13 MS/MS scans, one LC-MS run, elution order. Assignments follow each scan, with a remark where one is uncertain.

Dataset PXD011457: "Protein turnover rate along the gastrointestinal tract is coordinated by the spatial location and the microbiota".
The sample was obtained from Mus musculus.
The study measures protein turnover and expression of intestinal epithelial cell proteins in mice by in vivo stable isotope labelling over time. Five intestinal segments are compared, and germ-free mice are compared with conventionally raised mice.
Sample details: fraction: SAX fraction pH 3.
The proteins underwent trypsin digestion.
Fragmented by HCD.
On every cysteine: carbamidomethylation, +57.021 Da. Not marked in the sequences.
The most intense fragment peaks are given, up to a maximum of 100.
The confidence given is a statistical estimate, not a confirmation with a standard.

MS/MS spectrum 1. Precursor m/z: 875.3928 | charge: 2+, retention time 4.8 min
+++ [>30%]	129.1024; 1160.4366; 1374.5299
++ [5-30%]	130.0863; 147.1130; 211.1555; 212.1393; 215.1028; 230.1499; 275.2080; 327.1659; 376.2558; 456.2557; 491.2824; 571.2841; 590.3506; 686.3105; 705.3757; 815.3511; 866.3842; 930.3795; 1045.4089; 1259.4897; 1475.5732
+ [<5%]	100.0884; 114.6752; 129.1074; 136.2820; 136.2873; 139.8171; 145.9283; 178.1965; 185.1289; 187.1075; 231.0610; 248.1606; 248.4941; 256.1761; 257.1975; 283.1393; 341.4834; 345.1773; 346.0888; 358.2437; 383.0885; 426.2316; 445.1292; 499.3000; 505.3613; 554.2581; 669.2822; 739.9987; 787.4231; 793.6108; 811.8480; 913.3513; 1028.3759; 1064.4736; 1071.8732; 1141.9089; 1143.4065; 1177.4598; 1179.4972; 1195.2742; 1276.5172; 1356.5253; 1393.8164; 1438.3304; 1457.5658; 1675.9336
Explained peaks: 147.1130 -> y1 | 275.2080 -> y2 | 376.2558 -> y3 | 491.2824 -> y4 | 590.3506 -> y5 | 705.3757 -> y6 | 1064.4736 -> y9 | 1179.4972 -> y10 | 256.1761 -> b2 | 456.2557 -> b4 | 571.2841 -> b5 | 686.3105 -> b6 | 815.3511 -> b7 | 930.3795 -> b8 | 1045.4089 -> b9 | 1160.4366 -> b10 | 1259.4897 -> b11 | 1374.5299 -> b12 | 1475.5732 -> b13 | 129.1024 -> y1-H2O | 130.0863 -> y1-NH3 | 257.1975 -> y2-H2O | 358.2437 -> y3-H2O | 1276.5172 -> y11-H2O | 554.2581 -> b5-NH3 | 669.2822 -> b6-NH3 | 913.3513 -> b8-NH3 | 1028.3759 -> b9-NH3 | 1143.4065 -> b10-NH3 | 1356.5253 -> b12-H2O | 1457.5658 -> b13-H2O | 866.3842 -> p-H2O++ | 187.1075 -> internal DV-CO | 212.1393 -> internal TK-H2O | 215.1028 -> internal DV | 230.1499 -> internal TK | 231.0610 -> internal DD | 327.1659 -> internal DTK-H2O | 345.1773 -> internal DTK | 346.0888 -> internal DDD
Peptide candidates:
- RVAEDDEDDDVDTKK	99%
PTMs: none | Matched intensity: 89% | Backbone bonds with an ion: 12 of 14 | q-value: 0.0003 | Order not fixed by the main ion series: R1-V2, A3-E4

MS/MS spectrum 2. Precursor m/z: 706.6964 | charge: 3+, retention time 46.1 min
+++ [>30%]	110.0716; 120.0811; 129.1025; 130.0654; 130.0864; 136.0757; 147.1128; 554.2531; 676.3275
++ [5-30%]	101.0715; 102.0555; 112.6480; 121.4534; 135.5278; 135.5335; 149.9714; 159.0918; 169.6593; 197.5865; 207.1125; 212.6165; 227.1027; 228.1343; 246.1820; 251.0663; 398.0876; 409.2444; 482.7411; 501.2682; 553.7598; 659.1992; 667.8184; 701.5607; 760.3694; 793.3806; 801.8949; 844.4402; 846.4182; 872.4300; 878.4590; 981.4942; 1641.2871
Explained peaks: 147.1128 -> y1 | 246.1820 -> y2 | 409.2444 -> y3 | 760.3694 -> y13++ | 872.4300 -> b7 | 676.3275 -> b11++ | 129.1025 -> y1-H2O | 130.0864 -> y1-NH3 | 878.4590 -> y8-NH3 | 553.7598 -> b9-H2O++ | 554.2531 -> b9-NH3++ | 667.8184 -> b11-NH3++ | 846.4182 -> b15-H2O++ | 101.0715 -> a1 | 844.4402 -> a7 | 228.1343 -> internal NL | 110.0716 -> imm(H) | 136.0757 -> imm(Y) | 159.0918 -> imm(W)
Peptide candidates:
- QNLSRSWHDVQVSTAYVK	90%
PTMs: none | Matched intensity: 66% | Backbone bonds with an ion: 6 of 17 | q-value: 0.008 | Species: Mus musculus | Order not fixed by the main ion series: Q1-R5, S6-W7, H8-Q11, V12-A15

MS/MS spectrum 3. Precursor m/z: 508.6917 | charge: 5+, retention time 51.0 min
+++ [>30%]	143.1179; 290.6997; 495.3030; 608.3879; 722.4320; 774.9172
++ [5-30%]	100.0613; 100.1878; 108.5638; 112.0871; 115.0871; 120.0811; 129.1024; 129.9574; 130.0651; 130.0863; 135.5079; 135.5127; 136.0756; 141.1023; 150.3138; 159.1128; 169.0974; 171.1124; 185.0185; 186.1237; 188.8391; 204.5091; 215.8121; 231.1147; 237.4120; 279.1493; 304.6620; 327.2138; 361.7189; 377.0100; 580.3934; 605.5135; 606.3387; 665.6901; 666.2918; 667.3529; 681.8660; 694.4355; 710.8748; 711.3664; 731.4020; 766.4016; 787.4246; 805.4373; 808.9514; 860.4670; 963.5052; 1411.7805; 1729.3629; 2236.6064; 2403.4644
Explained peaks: 606.3387 -> y5 | 805.4373 -> y7 | 963.5052 -> y9 | 681.8660 -> y13++ | 731.4020 -> y14++ | 774.9172 -> y15++ | 171.1124 -> b2 | 327.2138 -> b3 | 495.3030 -> b5 | 608.3879 -> b6 | 722.4320 -> b7 | 361.7189 -> b7++ | 129.1024 -> y1-H2O | 130.0863 -> y1-NH3 | 787.4246 -> y7-H2O | 766.4016 -> y15-NH3++ | 143.1179 -> a2 | 580.3934 -> a6 | 694.4355 -> a7 | 141.1023 -> internal PA-CO | 169.0974 -> internal PA | 112.0871 -> imm(R-NH3)
Peptide candidates:
- GIRPAINVGLSVSRVGSAAQTRAMK	90%
PTMs: none | Matched intensity: 57% | Backbone bonds with an ion: 11 of 24 | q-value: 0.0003 | Species: Mus musculus | Order not fixed by the main ion series: G1-I2, P4-A5, V8-L10, S13-G16, S17-A18, A19-Q20, T21-K25

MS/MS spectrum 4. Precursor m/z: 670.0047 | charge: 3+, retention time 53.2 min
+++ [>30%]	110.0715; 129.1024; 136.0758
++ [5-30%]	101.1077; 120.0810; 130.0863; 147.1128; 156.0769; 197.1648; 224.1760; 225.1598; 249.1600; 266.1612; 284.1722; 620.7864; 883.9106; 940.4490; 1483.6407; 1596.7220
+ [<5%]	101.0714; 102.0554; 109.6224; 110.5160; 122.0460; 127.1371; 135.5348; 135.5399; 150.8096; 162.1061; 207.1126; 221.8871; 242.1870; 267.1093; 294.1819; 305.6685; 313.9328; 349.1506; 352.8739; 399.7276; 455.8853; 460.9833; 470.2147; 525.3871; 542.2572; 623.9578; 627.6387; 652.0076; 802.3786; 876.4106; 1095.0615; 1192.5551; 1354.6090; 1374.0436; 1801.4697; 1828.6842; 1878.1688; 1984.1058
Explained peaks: 147.1128 -> y1 | 284.1722 -> y2 | 207.1126 -> y3++ | 542.2572 -> y4 | 802.3786 -> y13++ | 883.9106 -> y14++ | 940.4490 -> y15++ | 242.1870 -> b2 | 129.1024 -> y1-H2O | 130.0863 -> y1-NH3 | 266.1612 -> y2-H2O | 224.1760 -> b2-H2O | 225.1598 -> b2-NH3 | 101.1077 -> a1 | 267.1093 -> internal EH | 349.1506 -> internal YAN | 102.0554 -> imm(E) | 110.0715 -> imm(H) | 120.0810 -> imm(F) | 136.0758 -> imm(Y)
Peptide candidates:
- KLYANMFERLAEEEHK	90%
PTMs: none | Matched intensity: 70% | Backbone bonds with an ion: 7 of 15 | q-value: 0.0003 | Species: Mus musculus | Order not fixed by the main ion series: A4-E12

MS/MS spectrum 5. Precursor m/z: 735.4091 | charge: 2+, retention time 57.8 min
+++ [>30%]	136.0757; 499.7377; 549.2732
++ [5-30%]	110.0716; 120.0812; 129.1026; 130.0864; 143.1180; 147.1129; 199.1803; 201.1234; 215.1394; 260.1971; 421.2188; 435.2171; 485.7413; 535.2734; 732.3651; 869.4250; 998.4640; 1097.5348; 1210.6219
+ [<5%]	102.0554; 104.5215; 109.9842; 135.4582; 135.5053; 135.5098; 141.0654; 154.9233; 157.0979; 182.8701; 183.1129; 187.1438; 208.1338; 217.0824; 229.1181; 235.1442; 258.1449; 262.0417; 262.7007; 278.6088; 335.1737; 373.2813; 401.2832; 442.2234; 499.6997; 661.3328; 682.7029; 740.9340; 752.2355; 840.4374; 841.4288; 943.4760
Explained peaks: 147.1129 -> y1 | 260.1971 -> y2 | 373.2813 -> y3 | 229.1181 -> b2 | 661.3328 -> b5 | 732.3651 -> b6 | 869.4250 -> b7 | 435.2171 -> b7++ | 998.4640 -> b8 | 499.7377 -> b8++ | 1097.5348 -> b9 | 549.2732 -> b9++ | 1210.6219 -> b10 | 129.1026 -> y1-H2O | 130.0864 -> y1-NH3 | 201.1234 -> a2 | 841.4288 -> a7 | 102.0554 -> imm(E) | 110.0716 -> imm(H) | 120.0812 -> imm(F)
Peptide candidates:
- DLFREAHEVILK	99%
PTMs: none | Matched intensity: 66% | Backbone bonds with an ion: 8 of 11 | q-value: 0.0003 | Species: Mus musculus | Order not fixed by the main ion series: D1-L2, F3-E5

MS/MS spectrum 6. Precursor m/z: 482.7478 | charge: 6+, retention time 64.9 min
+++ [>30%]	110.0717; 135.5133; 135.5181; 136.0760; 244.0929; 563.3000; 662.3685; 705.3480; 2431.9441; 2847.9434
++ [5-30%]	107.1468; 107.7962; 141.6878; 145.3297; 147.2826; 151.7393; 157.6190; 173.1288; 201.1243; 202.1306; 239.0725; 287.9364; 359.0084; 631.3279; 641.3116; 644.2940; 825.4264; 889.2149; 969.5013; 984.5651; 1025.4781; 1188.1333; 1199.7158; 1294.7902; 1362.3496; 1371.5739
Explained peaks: 563.3000 -> y4 | 662.3685 -> y5 | 825.4264 -> y6 | 705.3480 -> b12++ | 110.0717 -> imm(H) | 136.0760 -> imm(Y)
Peptide candidates:
- LLRFQSSHHSTDITSLDQYVERMK	60%
- something unlisted	40%

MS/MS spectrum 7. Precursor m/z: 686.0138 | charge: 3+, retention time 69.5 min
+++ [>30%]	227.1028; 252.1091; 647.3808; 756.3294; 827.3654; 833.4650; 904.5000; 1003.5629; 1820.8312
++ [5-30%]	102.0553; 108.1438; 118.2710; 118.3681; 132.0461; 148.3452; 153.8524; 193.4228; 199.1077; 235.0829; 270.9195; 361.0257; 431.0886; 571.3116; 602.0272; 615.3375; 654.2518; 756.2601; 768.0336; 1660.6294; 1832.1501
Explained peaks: 647.3808 -> y6 | 833.4650 -> y7 | 904.5000 -> y8 | 1003.5629 -> y9 | 615.3375 -> y11++ | 252.1091 -> b2 | 756.3294 -> b6 | 827.3654 -> b7 | 235.0829 -> b2-NH3 | 199.1077 -> internal PE-CO | 227.1028 -> internal PE | 102.0553 -> imm(E)
Peptide candidates:
- NHIEDFAPEVAWVTRSGK	90%
PTMs: none | Matched intensity: 56% | Backbone bonds with an ion: 7 of 17 | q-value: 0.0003 | Species: Mus musculus | Order not fixed by the main ion series: N1-H2, I3-F6, P8-E9, V13-K18

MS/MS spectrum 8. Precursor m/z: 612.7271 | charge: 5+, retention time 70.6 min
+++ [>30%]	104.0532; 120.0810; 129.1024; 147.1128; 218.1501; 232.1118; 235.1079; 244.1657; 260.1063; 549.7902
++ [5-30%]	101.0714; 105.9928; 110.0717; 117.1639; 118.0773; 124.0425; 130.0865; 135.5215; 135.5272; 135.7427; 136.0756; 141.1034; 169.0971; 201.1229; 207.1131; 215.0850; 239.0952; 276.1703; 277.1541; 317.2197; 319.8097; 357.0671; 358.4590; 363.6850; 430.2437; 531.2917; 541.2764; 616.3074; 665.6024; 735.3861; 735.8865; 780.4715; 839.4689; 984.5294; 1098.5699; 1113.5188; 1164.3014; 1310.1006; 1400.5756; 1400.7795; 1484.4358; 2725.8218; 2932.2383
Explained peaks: 147.1128 -> y1 | 218.1501 -> y2 | 317.2197 -> y3 | 780.4715 -> y7 | 260.1063 -> b2 | 984.5294 -> b8 | 1098.5699 -> b9 | 549.7902 -> b9++ | 129.1024 -> y1-H2O | 130.0865 -> y1-NH3 | 201.1229 -> y2-NH3 | 541.2764 -> b9-NH3++ | 232.1118 -> a2 | 101.0714 -> imm(Q) | 110.0717 -> imm(H) | 136.0756 -> imm(Y)
Peptide candidates:
- CVILRNIDNPAIADIYTEHAHQVVVAK	90%
PTMs: only the fixed ones | Matched intensity: 41% | Backbone bonds with an ion: 7 of 26 | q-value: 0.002 | Species: Mus musculus | Order not fixed by the main ion series: C1-V2, I3-D8, P10-A20, H21-V24

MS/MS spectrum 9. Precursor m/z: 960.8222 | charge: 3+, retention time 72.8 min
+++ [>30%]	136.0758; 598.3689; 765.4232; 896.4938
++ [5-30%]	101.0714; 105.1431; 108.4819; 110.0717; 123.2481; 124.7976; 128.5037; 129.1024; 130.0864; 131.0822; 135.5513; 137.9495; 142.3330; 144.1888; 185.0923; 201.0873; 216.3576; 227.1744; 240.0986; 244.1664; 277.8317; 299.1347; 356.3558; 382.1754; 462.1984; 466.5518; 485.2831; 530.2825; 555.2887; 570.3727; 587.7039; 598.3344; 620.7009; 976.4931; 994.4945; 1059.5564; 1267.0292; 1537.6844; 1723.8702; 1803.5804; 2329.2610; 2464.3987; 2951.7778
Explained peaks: 555.2887 -> y5 | 765.4232 -> y7 | 994.4945 -> y9 | 485.2831 -> b5 | 598.3689 -> b6 | 896.4938 -> b9 | 1059.5564 -> b10 | 530.2825 -> b10++ | 129.1024 -> y1-H2O | 130.0864 -> y1-NH3 | 976.4931 -> y9-H2O | 570.3727 -> a6 | 185.0923 -> internal PS | 201.0873 -> internal AE | 227.1744 -> internal LI | 299.1347 -> internal PSN | 462.1984 -> internal PSNY | 101.0714 -> imm(Q) | 110.0717 -> imm(H) | 136.0758 -> imm(Y)
Peptide candidates:
- GRTGLIPSNYVAEQAESIDNPLHEAAK	90%
PTMs: none | Matched intensity: 66% | Backbone bonds with an ion: 7 of 26 | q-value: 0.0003 | Species: Mus musculus | Order not fixed by the main ion series: G1-L5, P7-N9, V11-I18, D19-N20, P21-L22, H23-K27

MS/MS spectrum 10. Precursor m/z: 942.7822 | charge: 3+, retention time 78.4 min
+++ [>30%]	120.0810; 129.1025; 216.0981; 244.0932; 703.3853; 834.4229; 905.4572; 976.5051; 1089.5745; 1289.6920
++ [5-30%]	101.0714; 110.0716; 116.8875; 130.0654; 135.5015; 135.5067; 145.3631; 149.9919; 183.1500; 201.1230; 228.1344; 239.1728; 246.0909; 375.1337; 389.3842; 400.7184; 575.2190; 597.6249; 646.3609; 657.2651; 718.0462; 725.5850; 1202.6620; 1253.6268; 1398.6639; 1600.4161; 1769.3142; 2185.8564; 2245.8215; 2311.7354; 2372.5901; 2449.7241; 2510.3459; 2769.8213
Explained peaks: 646.3609 -> y5 | 703.3853 -> y6 | 834.4229 -> y7 | 905.4572 -> y8 | 976.5051 -> y9 | 1089.5745 -> y10 | 1202.6620 -> y11 | 1289.6920 -> y12 | 244.0932 -> b2 | 375.1337 -> b3 | 575.2190 -> b9++ | 129.1025 -> y1-H2O | 216.0981 -> a2 | 201.1230 -> internal LS | 246.0909 -> internal MN | 101.0714 -> imm(Q) | 120.0810 -> imm(F)
Peptide candidates:
- NEMNCKEDQFQLSLLAAMGNTQRK	90%
PTMs: only the fixed ones | Matched intensity: 67% | Backbone bonds with an ion: 11 of 23 | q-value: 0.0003 | Species: Mus musculus | Order not fixed by the main ion series: N1-E2, N4-Q9, F10-L12, N20-K24

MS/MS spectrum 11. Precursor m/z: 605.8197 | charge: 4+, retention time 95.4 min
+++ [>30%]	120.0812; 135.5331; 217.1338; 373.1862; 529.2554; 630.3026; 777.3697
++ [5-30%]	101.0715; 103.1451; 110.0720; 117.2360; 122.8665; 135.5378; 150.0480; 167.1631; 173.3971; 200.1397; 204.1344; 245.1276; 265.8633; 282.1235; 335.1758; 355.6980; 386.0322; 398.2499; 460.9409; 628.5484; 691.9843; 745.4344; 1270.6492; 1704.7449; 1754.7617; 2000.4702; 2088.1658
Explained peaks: 204.1344 -> y2 | 335.1758 -> y3 | 529.2554 -> y5 | 630.3026 -> y6 | 777.3697 -> y7 | 398.2499 -> b3 | 745.4344 -> b6 | 373.1862 -> internal QPF | 101.0715 -> imm(Q) | 110.0720 -> imm(H) | 120.0812 -> imm(F)
Peptide candidates:
- IQRFLSQPFQVAEVFTGHMGK	90%
PTMs: none | Matched intensity: 43% | Backbone bonds with an ion: 7 of 20 | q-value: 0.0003 | Species: Mus musculus | Order not fixed by the main ion series: I1-R3, F4-S6, Q7-V14, G17-H18, G20-K21

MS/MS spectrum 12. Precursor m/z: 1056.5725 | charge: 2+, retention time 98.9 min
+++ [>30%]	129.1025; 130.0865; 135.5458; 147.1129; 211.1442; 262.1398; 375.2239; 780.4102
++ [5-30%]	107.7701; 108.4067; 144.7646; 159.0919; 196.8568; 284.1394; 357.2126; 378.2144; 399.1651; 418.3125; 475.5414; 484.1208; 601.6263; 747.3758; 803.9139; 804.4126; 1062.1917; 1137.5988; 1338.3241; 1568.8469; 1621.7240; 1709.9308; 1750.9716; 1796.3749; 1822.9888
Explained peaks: 147.1129 -> y1 | 262.1398 -> y2 | 375.2239 -> y3 | 211.1442 -> b2 | 1137.5988 -> b10 | 129.1025 -> y1-H2O | 130.0865 -> y1-NH3 | 357.2126 -> y3-H2O | 803.9139 -> b15-H2O++ | 804.4126 -> b15-NH3++ | 284.1394 -> internal PW | 399.1651 -> internal PWD | 159.0919 -> imm(W)
Peptide candidates:
- LPWDAVGRLEVGTETIIDK	90%
PTMs: none | Matched intensity: 57% | Backbone bonds with an ion: 5 of 18 | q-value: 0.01 | Species: Mus musculus | Order not fixed by the main ion series: L1-P2, W3-E10, V11-I16

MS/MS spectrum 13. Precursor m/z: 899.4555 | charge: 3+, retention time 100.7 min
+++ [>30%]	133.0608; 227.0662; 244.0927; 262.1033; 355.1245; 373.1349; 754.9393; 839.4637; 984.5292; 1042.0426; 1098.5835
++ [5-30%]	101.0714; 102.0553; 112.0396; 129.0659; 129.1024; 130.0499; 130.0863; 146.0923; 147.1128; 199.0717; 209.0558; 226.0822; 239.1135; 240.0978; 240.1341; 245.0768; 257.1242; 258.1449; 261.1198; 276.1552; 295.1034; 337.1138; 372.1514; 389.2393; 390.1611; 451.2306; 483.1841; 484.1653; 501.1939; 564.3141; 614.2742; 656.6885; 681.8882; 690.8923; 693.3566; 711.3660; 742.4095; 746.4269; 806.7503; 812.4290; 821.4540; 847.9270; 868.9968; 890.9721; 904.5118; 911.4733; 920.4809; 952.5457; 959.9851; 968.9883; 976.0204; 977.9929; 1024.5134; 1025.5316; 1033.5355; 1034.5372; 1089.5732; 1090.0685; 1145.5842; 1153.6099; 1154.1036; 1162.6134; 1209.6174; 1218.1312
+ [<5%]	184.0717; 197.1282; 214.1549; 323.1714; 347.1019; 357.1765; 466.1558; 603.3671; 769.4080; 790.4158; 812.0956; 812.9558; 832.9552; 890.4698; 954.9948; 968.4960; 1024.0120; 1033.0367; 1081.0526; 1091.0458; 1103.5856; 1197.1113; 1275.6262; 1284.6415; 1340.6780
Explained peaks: 147.1128 -> y1 | 276.1552 -> y2 | 389.2393 -> y3 | 742.4095 -> y6 | 839.4637 -> y7 | 952.5457 -> y8 | 754.9393 -> y12++ | 868.9968 -> y14++ | 904.5118 -> y15++ | 984.5292 -> y16++ | 1042.0426 -> y17++ | 1098.5835 -> y18++ | 1162.6134 -> y19++ | 130.0499 -> b1 | 245.0768 -> b2 | 373.1349 -> b3 | 501.1939 -> b4 | 614.2742 -> b5 | 1275.6262 -> b21++ | 129.1024 -> y1-H2O | 130.0863 -> y1-NH3 | 258.1449 -> y2-H2O | 821.4540 -> y7-H2O | 746.4269 -> y12-NH3++ | 976.0204 -> y16-NH3++ | 1033.0367 -> y17-H2O++ | 1033.5355 -> y17-NH3++ | 1089.5732 -> y18-H2O++ | 1090.0685 -> y18-NH3++ | 1153.6099 -> y19-H2O++ | 1154.1036 -> y19-NH3++ | 1218.1312 -> y20-NH3++ | 227.0662 -> b2-H2O | 355.1245 -> b3-H2O | 483.1841 -> b4-H2O | 484.1653 -> b4-NH3 | 102.0553 -> a1 | 244.0927 -> internal DQ | 257.1242 -> internal QQ | 323.1714 -> internal PPQ | 347.1019 -> internal DCA | 357.1765 -> internal QLD | 372.1514 -> internal DQQ | 451.2306 -> internal PPQQ | 564.3141 -> internal PPQQI | 693.3566 -> internal PPQQIE | 101.0714 -> imm(Q)
Peptide candidates:
- [Acetyl]-SDQQLDCALDLMRRLPPQQIEK	99%
PTMs: acetylation on the N-terminus | Matched intensity: 67% | Backbone bonds with an ion: 15 of 21 | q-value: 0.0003 | Order not fixed by the main ion series: L9-D10, L11-R14, P17-Q19